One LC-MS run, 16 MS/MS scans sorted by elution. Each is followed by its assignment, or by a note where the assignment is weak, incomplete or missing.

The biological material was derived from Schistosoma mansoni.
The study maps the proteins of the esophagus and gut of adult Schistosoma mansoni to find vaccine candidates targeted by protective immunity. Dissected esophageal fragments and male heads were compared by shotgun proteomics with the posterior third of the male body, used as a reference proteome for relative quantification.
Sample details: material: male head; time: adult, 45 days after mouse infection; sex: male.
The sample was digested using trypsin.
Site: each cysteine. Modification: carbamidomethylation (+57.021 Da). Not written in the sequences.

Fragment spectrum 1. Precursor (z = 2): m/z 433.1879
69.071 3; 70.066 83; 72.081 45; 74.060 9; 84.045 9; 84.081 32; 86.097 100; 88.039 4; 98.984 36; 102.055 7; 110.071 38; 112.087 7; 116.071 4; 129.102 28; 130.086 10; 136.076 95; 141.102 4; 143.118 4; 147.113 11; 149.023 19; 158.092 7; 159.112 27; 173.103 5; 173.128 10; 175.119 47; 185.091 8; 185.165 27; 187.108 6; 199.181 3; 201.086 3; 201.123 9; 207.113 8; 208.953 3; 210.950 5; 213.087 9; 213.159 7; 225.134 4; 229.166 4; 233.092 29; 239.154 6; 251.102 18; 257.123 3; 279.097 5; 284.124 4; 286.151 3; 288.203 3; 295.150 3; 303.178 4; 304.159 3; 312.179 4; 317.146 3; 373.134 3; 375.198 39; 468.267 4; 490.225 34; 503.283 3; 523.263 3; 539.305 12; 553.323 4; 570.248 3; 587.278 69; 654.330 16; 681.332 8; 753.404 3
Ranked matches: {"YDPDAER": "99%"}
PTMs: none; Explained intensity: 43%
Matched peaks:
| m/z | ion |
|---|---|
| 70.07 | P immonium |
| 84.05 | E-H2O immonium |
| 88.04 | D immonium |
| 102.06 | E immonium |
| 112.09 | R-NH3 immonium |
| 136.08 | Y immonium |
| 158.09 | y1-NH3 |
| 175.12 | y1 |
| 251.10 | a2 |
| 279.10 | b2 |
| 284.12 | PDA internal |
| 286.15 | y2-H2O |
| 304.16 | y2 |
| 375.20 | y3 |
| 490.23 | y4 |
| 570.25 | y5-NH3 |
| 587.28 | y5 |
Likely interfering peptide: IVDAGVHR [z=2] - b2 213.16, y2 312.18, y4 468.27, y5 539.31, y6 654.33, y7 753.40

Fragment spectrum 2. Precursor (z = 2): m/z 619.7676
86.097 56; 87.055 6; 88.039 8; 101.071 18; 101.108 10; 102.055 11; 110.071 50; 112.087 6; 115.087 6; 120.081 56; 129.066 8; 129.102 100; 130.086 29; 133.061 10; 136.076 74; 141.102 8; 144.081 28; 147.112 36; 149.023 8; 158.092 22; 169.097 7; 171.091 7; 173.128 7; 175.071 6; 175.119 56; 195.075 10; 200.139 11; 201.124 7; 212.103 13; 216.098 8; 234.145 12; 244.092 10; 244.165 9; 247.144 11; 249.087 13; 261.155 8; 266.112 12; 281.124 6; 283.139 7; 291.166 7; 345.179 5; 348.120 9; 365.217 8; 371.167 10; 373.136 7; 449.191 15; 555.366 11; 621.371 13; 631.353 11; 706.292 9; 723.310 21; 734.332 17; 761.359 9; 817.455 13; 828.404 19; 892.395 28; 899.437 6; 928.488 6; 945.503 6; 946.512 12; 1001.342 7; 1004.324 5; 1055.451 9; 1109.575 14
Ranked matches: {"NPAM(+15.99)M(+15.99)QEMVR": "55%", "NPAMM(+15.99)QEM(+15.99)VR": "20%", "NPAM(+15.99)MQEM(+15.99)VR": "15%"}
Positional isomers that this scan does not fully resolve.
Matched peaks, assuming the first:
| m/z | ion |
|---|---|
| 87.06 | a1 |
| 101.07 | Q immonium |
| 102.06 | E immonium |
| 112.09 | R-NH3 immonium |
| 158.09 | y1-NH3 |
| 175.12 | y1 |
| 195.08 | b2-NH3 |
| 212.10 | b2 |
| 266.11 | b3-NH3 |
| 283.14 | b3 |

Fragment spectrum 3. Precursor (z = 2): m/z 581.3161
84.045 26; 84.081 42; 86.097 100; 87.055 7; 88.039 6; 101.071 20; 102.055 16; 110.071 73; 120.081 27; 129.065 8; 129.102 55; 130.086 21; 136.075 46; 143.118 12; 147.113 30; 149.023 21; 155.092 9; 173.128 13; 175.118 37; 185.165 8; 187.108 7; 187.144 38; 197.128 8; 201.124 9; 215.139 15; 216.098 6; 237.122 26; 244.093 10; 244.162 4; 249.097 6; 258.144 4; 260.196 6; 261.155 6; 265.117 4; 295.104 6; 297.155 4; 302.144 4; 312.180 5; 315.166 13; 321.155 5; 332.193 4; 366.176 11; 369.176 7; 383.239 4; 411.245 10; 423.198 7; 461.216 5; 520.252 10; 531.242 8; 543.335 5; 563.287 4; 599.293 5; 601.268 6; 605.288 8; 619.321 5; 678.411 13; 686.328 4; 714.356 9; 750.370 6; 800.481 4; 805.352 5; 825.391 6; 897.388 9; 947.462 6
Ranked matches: {"HQSVFTTTLK": "90%"}
PTMs: none; Explained intensity: 46%
Matched peaks:
| m/z | ion |
|---|---|
| 84.05 | Q-NH3 immonium |
| 84.08 | K-NH3 immonium |
| 86.10 | L/I immonium |
| 101.07 | Q immonium |
| 110.07 | H immonium |
| 120.08 | F immonium |
| 129.10 | y1-H2O |
| 130.09 | y1-NH3 |
| 147.11 | y1 |
| 249.10 | b2-NH3 |
| 260.20 | y2 |
| 297.16 | QSV-H2O internal |
| 315.17 | QSV internal |
| 599.29 | b5 |

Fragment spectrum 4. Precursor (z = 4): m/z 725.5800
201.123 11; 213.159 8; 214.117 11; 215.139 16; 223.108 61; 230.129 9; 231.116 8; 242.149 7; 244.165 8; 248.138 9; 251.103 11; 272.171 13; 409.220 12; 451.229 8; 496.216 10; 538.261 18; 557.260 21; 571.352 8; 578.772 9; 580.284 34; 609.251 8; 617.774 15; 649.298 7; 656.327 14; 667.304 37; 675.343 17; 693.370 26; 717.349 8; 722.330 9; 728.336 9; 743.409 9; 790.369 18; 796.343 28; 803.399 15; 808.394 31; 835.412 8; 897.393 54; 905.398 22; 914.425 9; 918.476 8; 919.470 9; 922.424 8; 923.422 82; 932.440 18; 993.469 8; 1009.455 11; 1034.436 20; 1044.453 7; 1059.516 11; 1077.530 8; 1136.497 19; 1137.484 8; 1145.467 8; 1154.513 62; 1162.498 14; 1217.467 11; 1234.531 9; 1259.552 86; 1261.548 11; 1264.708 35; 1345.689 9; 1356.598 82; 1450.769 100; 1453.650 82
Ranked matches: {"VIQWCTYHKDDPPPQEDDENKER": "90%"}
PTMs: only the fixed ones; Explained intensity: 32%
Matched peaks:
| m/z | ion |
|---|---|
| 213.16 | b2 |
| 496.22 | HKDD internal |
| 675.34 | y5 |
| 790.37 | y6 |
| 897.39 | y15-H2O^2 |
| 905.40 | y7 |
| 1034.44 | y8 |
| 1145.47 | y9-NH3 |
| 1162.50 | y9 |
| 1234.53 | b20^2 |
| 1259.55 | y10 |
| 1356.60 | y11 |
| 1453.65 | y12 |

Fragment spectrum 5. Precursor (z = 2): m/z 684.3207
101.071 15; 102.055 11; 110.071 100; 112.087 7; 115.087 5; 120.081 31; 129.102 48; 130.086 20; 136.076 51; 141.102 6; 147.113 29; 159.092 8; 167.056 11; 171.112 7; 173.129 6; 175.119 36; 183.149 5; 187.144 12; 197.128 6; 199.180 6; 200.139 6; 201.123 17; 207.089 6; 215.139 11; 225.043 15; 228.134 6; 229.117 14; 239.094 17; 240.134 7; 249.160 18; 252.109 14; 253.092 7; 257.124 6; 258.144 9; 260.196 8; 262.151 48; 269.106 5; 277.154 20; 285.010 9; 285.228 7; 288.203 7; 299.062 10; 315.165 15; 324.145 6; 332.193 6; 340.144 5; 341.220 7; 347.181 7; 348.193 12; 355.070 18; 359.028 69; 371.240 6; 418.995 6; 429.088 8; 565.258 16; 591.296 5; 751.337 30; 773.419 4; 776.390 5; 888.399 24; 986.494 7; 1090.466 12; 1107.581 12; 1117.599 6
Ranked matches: {"HNIYM(+15.99)DFVGQK": "70%", "IYAMHWSTDSR as its M+1 isotope": "15%"}
Different peptides fit this precursor.
Matched peaks, assuming the first:
| m/z | ion |
|---|---|
| 101.07 | Q immonium |
| 110.07 | H immonium |
| 120.08 | F immonium |
| 129.10 | y1-H2O |
| 130.09 | y1-NH3 |
| 136.08 | Y immonium |
| 147.11 | y1 |
| 252.11 | b2 |
| 258.14 | y2-NH3 |
| 315.17 | y3-NH3 |
| 332.19 | y3 |
| 347.18 | y6^2 |
| 776.39 | y7-CH4SO |

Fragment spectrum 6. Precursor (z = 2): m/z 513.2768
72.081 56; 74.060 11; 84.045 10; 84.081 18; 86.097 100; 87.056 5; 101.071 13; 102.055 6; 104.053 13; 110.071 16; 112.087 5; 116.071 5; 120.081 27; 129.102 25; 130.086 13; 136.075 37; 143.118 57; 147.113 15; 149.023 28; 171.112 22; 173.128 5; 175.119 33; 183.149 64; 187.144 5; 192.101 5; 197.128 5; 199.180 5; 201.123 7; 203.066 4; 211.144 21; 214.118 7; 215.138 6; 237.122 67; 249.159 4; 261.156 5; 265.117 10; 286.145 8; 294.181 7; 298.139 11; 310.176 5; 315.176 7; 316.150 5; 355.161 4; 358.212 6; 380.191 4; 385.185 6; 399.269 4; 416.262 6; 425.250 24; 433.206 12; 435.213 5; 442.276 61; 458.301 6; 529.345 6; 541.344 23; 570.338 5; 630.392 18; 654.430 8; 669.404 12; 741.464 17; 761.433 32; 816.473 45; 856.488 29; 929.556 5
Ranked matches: {"TYMTLLQR": "99%"}
PTMs: none; Explained intensity: 32%
Matched peaks:
| m/z | ion |
|---|---|
| 74.06 | a1 |
| 84.05 | Q-NH3 immonium |
| 86.10 | L/I immonium |
| 101.07 | Q immonium |
| 104.05 | M immonium |
| 112.09 | R-NH3 immonium |
| 136.08 | Y immonium |
| 175.12 | y1 |
| 237.12 | a2 |
| 265.12 | b2 |
| 416.26 | y3 |
| 529.35 | y4 |
| 630.39 | y5 |
| 761.43 | y6 |
Likely interfering peptide: AVDSLVPIGR [z=2] - b2 171.11, y4 442.28, y5 541.34, y6 654.43, y7 741.46, y8 856.49

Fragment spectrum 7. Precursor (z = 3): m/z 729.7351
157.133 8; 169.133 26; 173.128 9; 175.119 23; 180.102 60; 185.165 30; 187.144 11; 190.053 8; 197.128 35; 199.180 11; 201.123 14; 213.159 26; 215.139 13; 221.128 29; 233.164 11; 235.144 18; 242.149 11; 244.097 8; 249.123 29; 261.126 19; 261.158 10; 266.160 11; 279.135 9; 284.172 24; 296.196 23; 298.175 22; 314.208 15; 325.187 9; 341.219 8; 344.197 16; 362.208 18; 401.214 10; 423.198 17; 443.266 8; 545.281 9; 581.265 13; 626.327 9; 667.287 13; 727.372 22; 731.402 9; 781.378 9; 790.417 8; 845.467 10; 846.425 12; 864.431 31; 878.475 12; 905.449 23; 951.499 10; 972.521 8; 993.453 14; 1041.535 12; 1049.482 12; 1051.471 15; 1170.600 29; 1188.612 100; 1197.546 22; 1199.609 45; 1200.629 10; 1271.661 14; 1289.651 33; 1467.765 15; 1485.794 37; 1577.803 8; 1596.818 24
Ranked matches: {"VLTFLQPVTPNIHTVQDHK": "99%"}
PTMs: none; Explained intensity: 40%
Matched peaks:
| m/z | ion |
|---|---|
| 185.17 | a2 |
| 213.16 | b2 |
| 266.16 | y2-H2O |
| 284.17 | y2 |
| 296.20 | b3-H2O |
| 298.18 | PVT internal |
| 314.21 | b3 |
| 325.19 | QPV internal |
| 344.20 | LTF-H2O internal |
| 362.21 | LTF internal |
| 443.27 | b4-H2O |
| 626.33 | y5 |
| 727.37 | y6 |
| 846.43 | y7-H2O |
| 864.43 | y7 |
| 1170.60 | y10-H2O |
| 1188.61 | y10 |
| 1289.65 | y11 |
| 1467.77 | y13-H2O |
| 1596.82 | y14-NH3 |

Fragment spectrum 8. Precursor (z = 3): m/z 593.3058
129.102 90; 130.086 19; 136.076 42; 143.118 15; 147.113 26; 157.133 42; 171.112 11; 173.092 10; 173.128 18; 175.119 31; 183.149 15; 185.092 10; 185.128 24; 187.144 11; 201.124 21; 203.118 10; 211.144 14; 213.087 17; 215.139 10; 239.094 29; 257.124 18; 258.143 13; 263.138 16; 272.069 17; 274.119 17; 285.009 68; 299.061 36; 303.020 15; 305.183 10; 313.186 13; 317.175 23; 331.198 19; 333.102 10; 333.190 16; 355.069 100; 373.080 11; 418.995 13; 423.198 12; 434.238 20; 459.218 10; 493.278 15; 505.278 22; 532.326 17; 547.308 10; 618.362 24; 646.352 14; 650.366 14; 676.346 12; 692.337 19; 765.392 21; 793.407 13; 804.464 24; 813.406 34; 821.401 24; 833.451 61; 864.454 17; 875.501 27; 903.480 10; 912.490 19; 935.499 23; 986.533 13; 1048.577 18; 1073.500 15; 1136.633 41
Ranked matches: {"DWKPDPLIHEIETGK": "90%"}
PTMs: none; Explained intensity: 18%
Matched peaks:
| m/z | ion |
|---|---|
| 129.10 | y1-H2O |
| 130.09 | y1-NH3 |
| 147.11 | y1 |
| 274.12 | a2 |
| 305.18 | y3 |
| 547.31 | y5 |
| 676.35 | y6 |
| 813.41 | y7 |
| 1136.63 | y10 |

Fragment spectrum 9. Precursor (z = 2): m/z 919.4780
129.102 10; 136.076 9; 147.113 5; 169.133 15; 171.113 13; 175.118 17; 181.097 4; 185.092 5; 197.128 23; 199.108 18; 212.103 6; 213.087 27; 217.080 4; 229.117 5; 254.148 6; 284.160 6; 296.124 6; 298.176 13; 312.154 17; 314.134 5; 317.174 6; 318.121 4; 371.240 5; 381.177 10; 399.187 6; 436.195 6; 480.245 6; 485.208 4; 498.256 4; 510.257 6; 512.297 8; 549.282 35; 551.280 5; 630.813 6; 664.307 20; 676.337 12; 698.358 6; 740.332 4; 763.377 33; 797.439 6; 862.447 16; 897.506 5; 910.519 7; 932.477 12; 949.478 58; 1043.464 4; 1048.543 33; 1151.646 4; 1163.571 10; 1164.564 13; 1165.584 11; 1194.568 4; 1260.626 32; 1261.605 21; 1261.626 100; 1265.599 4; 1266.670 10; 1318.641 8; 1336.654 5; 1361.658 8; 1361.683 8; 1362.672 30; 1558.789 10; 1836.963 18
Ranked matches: {"SENQIDQLLVADSLHR": "90%"}
PTMs: none; Explained intensity: 7%
Matched peaks:
| m/z | ion |
|---|---|
| 175.12 | y1 |
| 217.08 | b2 |
| 512.30 | y4 |
| 698.36 | y6 |
| 797.44 | y7 |
| 910.52 | y8 |
| 1151.65 | y10 |
| 1266.67 | y11 |

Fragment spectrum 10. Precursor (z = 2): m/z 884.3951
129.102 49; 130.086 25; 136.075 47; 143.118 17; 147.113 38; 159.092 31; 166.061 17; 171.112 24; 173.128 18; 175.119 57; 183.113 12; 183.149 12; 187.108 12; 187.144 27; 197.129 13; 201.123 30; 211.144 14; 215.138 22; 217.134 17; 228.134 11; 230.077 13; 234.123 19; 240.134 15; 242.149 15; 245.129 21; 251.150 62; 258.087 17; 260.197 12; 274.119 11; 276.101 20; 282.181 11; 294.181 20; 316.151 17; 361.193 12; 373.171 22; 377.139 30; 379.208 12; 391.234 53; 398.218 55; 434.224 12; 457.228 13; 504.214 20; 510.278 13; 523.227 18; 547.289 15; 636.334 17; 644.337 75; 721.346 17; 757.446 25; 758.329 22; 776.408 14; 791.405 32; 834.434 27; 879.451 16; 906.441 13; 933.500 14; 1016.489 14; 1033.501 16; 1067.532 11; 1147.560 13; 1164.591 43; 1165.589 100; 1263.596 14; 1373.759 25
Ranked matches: {"GDFNDWQEFTHPFK": "90%"}
PTMs: none; Explained intensity: 18%
Matched peaks:
| m/z | ion |
|---|---|
| 129.10 | y1-H2O |
| 130.09 | y1-NH3 |
| 147.11 | y1 |
| 159.09 | W immonium |
| 294.18 | y2 |
| 391.23 | y3 |
| 510.28 | y4-H2O |
| 776.41 | y6 |
| 1016.49 | y8-NH3 |
| 1033.50 | y8 |
Likely interfering peptide: MGSLDVPSTGSVNDFLK [z=2] - y2 260.20, b3 276.10, b5 504.21, y5 636.33, y8 879.45, y10 1067.53, y11 1164.59

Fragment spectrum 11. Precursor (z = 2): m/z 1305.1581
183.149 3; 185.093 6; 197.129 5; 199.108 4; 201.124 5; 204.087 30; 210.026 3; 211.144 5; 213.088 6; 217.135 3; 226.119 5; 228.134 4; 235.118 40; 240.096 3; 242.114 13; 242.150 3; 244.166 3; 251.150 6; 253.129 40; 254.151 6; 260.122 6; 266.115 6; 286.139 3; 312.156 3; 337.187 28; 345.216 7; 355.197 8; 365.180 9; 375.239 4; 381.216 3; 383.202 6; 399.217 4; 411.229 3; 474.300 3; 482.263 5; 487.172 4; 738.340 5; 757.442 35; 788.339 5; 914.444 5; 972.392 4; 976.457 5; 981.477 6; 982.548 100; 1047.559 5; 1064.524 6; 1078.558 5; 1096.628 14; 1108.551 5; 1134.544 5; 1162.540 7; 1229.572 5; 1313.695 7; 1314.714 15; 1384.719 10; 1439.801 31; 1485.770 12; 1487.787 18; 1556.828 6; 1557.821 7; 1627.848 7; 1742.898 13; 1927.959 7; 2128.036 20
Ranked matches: {"EGPVVNSNANAATASMIPQPWVTVR": "90%"}
PTMs: none; Explained intensity: 39%
Matched peaks:
| m/z | ion |
|---|---|
| 242.11 | TAS-H2O internal |
| 260.12 | TAS internal |
| 266.12 | b3-H2O |
| 365.18 | b4-H2O |
| 375.24 | y3 |
| 383.20 | PWV internal |
| 474.30 | y4 |
| 482.26 | b5 |
| 757.44 | y6 |
| 982.55 | y8 |
| 1064.52 | y20^2 |
| 1313.70 | y11 |
| 1384.72 | y12 |
| 1485.77 | y13 |
| 1556.83 | y14 |
| 1557.82 | y14 13C |
| 1627.85 | y15 |
| 2128.04 | y20 |

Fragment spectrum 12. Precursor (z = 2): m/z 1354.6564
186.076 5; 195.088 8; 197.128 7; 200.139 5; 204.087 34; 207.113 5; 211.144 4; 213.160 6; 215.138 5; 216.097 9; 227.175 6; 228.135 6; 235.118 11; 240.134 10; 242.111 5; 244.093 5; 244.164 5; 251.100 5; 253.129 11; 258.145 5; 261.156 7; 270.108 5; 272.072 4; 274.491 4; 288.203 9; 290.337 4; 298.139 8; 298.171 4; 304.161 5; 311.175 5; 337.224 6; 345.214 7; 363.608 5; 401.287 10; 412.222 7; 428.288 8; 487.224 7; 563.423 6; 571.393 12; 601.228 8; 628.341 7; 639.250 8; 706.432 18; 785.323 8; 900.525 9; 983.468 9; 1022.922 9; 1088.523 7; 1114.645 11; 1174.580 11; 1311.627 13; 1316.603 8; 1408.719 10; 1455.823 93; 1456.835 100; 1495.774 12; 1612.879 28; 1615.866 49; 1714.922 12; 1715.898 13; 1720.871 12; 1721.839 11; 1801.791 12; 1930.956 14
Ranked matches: {"MAENTACSEVCPPFTISGANAVLLR": "90%"}
PTMs: only the fixed ones; Explained intensity: 44%
Matched peaks:
| m/z | ion |
|---|---|
| 216.10 | SGA internal |
| 240.13 | ISG-H2O internal |
| 258.15 | ISG internal |
| 288.20 | y2 |
| 401.29 | y3 |
| 571.39 | y5 |
| 601.23 | b6-NH3 |
| 900.53 | y9 |
| 1114.65 | y11 |
| 1455.82 | y14 |
| 1456.84 | y14 13C |
| 1615.87 | y15 |
| 1714.92 | y16 |

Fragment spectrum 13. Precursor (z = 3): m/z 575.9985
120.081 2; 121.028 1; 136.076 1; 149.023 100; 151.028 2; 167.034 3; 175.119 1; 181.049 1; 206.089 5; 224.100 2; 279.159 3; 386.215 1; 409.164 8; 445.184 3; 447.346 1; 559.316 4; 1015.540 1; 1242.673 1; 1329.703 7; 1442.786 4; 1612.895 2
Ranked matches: {"LGLLSNLLSCLRPGGR": "90%"}
PTMs: only the fixed ones; Explained intensity: 12%
Matched peaks:
| m/z | ion |
|---|---|
| 175.12 | y1 |
| 386.22 | y4 |
| 1015.54 | y9 |
| 1242.67 | y11 |
| 1329.70 | y12 |
| 1442.79 | y13 |
| 1612.90 | y15 |

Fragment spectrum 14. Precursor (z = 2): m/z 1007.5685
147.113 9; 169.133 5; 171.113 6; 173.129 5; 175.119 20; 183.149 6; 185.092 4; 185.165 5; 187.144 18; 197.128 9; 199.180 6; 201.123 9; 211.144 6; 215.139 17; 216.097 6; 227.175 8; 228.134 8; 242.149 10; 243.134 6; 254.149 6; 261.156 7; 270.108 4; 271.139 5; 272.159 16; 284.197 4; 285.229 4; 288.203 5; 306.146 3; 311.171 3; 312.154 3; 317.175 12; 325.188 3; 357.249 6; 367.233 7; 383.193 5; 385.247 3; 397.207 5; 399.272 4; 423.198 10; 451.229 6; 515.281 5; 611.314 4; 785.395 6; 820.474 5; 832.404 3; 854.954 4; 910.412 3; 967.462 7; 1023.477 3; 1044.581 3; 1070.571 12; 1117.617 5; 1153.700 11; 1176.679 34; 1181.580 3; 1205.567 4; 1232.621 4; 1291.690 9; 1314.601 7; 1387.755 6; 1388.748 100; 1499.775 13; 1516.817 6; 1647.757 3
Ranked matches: {"TIGLLQPDGISVSAGLAFVR": "90%"}
PTMs: none; Explained intensity: 61%
Matched peaks:
| m/z | ion |
|---|---|
| 171.11 | IG internal |
| 173.13 | IS-CO internal |
| 175.12 | y1 |
| 187.14 | a2 |
| 197.13 | b2-H2O |
| 199.18 | LL-CO internal |
| 201.12 | IS internal |
| 215.14 | b2 |
| 216.10 | SAG internal |
| 227.18 | LL internal |
| 242.15 | LQ internal |
| 254.15 | b3-H2O |
| 270.11 | PDG internal |
| 272.16 | b3 |
| 284.20 | IGL internal |
| 357.25 | a4 |
| 367.23 | b4-H2O |
| 383.19 | PDGI internal |
| 385.25 | b4 |
| 820.47 | y8 |
| 1176.68 | y12 |
| 1291.69 | y13 |
| 1388.75 | y14 |
| 1499.78 | y15-NH3 |
| 1516.82 | y15 |

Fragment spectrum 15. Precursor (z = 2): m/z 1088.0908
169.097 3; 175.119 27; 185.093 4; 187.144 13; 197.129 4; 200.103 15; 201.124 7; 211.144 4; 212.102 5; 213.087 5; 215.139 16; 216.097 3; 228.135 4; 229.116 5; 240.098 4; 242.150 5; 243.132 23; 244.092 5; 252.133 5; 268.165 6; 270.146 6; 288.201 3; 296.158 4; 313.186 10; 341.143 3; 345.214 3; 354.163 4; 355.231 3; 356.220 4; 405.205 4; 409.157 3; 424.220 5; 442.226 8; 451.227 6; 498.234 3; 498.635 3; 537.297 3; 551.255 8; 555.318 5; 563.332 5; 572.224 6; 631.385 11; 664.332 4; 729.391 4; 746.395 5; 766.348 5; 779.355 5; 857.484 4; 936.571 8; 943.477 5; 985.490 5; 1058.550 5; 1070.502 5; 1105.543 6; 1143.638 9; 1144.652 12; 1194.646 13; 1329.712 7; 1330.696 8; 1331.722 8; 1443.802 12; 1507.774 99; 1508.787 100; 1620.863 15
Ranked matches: {"ELAQLLPTDEEFLILFQR": "90%"}
PTMs: none; Explained intensity: 55%
Matched peaks:
| m/z | ion |
|---|---|
| 175.12 | y1 |
| 215.14 | a2 |
| 243.13 | b2 |
| 296.16 | b3-H2O |
| 313.19 | LAQ internal |
| 355.23 | QLL internal |
| 424.22 | b4-H2O |
| 442.23 | b4 |
| 537.30 | b5-H2O |
| 555.32 | b5 |
| 563.33 | y4 |
| 936.57 | y7 |
| 1194.65 | y9 |
| 1507.77 | y12 |
| 1508.79 | y12 13C |
| 1620.86 | y13 |

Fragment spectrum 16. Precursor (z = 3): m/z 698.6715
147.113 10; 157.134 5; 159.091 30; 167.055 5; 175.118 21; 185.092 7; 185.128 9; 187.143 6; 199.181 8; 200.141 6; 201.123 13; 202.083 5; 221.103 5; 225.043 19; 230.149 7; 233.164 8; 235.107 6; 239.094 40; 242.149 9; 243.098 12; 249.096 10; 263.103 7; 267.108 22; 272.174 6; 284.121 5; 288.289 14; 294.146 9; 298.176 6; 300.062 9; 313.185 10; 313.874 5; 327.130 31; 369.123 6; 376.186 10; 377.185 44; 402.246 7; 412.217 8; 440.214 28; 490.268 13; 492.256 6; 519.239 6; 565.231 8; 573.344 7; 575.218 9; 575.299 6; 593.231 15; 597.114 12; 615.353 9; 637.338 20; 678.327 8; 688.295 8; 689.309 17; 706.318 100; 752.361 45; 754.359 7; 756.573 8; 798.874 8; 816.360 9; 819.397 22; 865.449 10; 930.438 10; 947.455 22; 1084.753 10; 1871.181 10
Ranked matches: {"EHPDNLIQFAIDFLM(+15.99)M(+15.99)K": "99%"}
PTMs: oxidation on M15 and oxidation on M16; Explained intensity: 53%
Matched peaks:
| m/z | ion |
|---|---|
| 147.11 | y1 |
| 230.15 | y2-CH4SO |
| 249.10 | b2-H2O |
| 267.11 | b2 |
| 294.15 | y2 |
| 327.13 | PDN internal |
| 376.19 | IDF internal |
| 377.19 | y3-CH4SO |
| 440.21 | PDNL internal |
| 490.27 | y4-CH4SO |
| 565.23 | a5 |
| 575.22 | b5-H2O |
| 593.23 | b5 |
| 637.34 | y5-CH4SO |
| 688.30 | b6-H2O |
| 706.32 | b6 |
| 752.36 | y6-CH4SO |
| 816.36 | y6 |
| 819.40 | b7 |
| 865.45 | y7-CH4SO |
| 930.44 | b8-NH3 |
| 947.46 | b8 |